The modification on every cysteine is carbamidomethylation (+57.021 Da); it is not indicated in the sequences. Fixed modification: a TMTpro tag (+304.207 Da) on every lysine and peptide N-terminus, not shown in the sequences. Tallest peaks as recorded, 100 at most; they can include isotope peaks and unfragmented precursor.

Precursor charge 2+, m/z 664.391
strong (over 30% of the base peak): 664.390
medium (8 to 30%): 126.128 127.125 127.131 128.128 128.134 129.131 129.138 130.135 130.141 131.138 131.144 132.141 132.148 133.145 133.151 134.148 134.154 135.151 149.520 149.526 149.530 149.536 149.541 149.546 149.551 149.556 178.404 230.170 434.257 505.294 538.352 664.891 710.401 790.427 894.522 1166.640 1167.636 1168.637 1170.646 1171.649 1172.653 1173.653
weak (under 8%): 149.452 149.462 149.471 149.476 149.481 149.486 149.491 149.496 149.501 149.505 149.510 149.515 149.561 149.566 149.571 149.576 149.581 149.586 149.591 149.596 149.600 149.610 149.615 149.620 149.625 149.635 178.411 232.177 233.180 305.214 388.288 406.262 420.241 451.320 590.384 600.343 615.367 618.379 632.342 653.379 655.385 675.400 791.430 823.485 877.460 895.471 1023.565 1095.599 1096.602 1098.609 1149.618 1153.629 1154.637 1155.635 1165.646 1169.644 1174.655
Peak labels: 126.128 (tag reporter), 127.125 (tag reporter), 127.131 (tag reporter), 128.128 (tag reporter), 128.134 (tag reporter), 129.131 (tag reporter), 129.138 (tag reporter), 130.135 (tag reporter), 130.141 (tag reporter), 131.138 (tag reporter), 131.144 (tag reporter), 132.141 (tag reporter), 132.148 (tag reporter), 133.145 (tag reporter), 133.151 (tag reporter), 134.148 (tag reporter), 134.154 (tag reporter), 135.151 (tag reporter), 305.214 (cleaved tag), 406.262 (a1), 434.257 (b1), 451.320 (y1), 505.294 (b2), 538.352 (y2), 590.384 (a3), 618.379 (b3), 653.379 (y3), 655.385 (precursor-H2O^2+), 664.390 (precursor^2+), 664.891 (precursor^2+ 13C), 675.400 (b4), 710.401 (y4), 790.427 (b5), 791.430 (b5 13C), 823.485 (y5), 877.460 (b6), 894.522 (y6)
Candidate: EALGDSK
Probability correct: 0.99
PTMs: only the fixed ones; Elemental formula: C45[13C]14H100N10[15N]4O19; Intensity explained: 61%; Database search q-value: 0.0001; Taxon: Homo sapiens; Neutral mass: 1326.767 Da; Order not fixed by the main ion series: none

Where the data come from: Origin (species): Homo sapiens. Digestion was done with trypsin. Spectra were acquired by HCD fragmentation; the instrument was Orbitrap Fusion Lumos.